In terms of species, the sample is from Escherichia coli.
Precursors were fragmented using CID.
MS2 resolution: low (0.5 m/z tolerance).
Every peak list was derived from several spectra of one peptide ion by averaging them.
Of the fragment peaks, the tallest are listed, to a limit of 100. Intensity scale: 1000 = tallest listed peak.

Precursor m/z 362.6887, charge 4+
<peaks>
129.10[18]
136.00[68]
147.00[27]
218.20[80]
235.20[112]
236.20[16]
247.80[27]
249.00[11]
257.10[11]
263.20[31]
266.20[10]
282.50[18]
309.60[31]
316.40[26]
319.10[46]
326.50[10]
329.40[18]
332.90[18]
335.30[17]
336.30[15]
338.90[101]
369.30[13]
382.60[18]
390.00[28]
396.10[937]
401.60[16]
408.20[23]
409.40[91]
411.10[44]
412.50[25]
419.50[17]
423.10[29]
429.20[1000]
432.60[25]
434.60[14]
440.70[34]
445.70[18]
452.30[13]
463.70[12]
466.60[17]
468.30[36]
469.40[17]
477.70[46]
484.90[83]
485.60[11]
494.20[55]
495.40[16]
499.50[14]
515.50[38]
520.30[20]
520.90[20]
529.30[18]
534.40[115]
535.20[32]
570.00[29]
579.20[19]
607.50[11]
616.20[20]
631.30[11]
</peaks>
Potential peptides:
* YVRPDVSHFEAK - high
Molecular formula: C66H98N18O19 | Calculated monoisotopic mass: 1446.7256 Da | Cleavages seen: 5 of 11 | Stretches of unproven order: R3-H8, F9-E10
Peak annotations: y1 at 147.00, y2 at 218.20, a2 at 235.20, b2 at 263.20, y10+++ at 396.10, y7++ or b7++ at 409.40, y11+++ at 429.20, b8++ at 477.70, y4 at 494.20, y4 iso1 at 495.40